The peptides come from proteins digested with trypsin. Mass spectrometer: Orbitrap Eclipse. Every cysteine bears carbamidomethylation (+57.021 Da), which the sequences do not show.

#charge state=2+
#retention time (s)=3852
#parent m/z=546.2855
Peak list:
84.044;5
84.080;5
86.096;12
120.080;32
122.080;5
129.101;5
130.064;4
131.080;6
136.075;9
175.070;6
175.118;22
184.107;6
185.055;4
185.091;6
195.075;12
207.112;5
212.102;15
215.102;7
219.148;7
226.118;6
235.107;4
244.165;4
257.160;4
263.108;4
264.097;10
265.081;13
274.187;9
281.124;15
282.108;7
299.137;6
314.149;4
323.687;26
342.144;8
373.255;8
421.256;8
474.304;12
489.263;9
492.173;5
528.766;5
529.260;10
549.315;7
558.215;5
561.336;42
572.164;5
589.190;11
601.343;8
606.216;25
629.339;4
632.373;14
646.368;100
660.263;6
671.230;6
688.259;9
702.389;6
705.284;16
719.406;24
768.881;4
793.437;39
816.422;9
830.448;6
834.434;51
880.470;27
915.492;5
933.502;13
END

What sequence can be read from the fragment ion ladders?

Precursor record: m/z 546.2855 | charge 2+ | neutral mass 1090.556 Da.

y ladder, starting at 19.018 for water plus a proton, read from the C-terminus:
y1 175.118: +156.100 = R
y2 274.187: +99.069 = V
y3 421.256: +147.069 = F
y4 549.315: +128.059 = Q
y5 646.368: +97.053 = P
y6 793.437: +147.069 = F
y7 880.470: +87.033 = S
Subtract the last y ion from the whole peptide (MH+): 211.09 = a gap that may be N + P (this step gives no order)

From the N-terminus, the b series, with one proton (1.007) as its origin:
b2 212.102: +211.095 = a gap that may be N + P (this step gives no order)
b3 299.137: +87.035 = S

Result: <211.095>SFPQFVR, incomplete where a mass is shown.

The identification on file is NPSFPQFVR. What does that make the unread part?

- NP: calculated 211.096, observed 211.095
The peptide's calculated mass is 1090.556 Da.

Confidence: very high, 99%
Fragment assignments:
- 84.044: imm. Q-NH3
- 120.080: imm. F
- 175.118: y1
- 184.107: a2
- 185.091: PS internal
- 195.075: b2-NH3
- 207.112: SF-CO internal
- 212.102: b2
- 226.118: PQ internal
- 235.107: SF internal
- 257.160: y2-NH3
- 274.187: y2
- 281.124: b3-H2O
- 282.108: b3-NH3
- 299.137: b3
- 323.687: y5++
- 421.256: y3
- 489.263: y8++
- 549.315: y4
- 629.339: y5-NH3
- 646.368: y5
- 793.437: y6
- 880.470: y7
Probably mixed in: FDDNNVVDSASTVVR (3+, m/z 546.60): y3 373.255, y4 474.304, b4 492.173, y5 561.336, b5 606.216, y6 632.373, b6 705.284, y7 719.406, y8 834.434, y9 933.502